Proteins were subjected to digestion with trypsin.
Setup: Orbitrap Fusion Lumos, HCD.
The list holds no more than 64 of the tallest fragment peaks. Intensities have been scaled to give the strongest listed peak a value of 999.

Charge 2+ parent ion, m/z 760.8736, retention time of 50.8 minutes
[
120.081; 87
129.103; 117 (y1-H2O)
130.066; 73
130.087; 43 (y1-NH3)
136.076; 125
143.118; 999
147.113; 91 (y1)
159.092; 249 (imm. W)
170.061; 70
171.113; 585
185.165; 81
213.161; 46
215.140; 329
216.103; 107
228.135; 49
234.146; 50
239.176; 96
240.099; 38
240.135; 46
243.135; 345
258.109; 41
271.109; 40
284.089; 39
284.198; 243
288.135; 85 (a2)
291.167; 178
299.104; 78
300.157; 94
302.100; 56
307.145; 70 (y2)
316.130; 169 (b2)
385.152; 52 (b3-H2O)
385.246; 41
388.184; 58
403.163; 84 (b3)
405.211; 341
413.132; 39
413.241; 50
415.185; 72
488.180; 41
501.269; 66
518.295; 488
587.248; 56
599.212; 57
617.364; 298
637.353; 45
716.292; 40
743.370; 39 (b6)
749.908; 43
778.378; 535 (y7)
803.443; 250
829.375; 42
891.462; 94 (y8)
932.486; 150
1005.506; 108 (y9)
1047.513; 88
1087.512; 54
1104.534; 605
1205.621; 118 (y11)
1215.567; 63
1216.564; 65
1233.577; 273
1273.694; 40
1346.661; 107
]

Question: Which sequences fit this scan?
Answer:
- WESLNLPSSSLC[Carbamidomethyl]K (firm)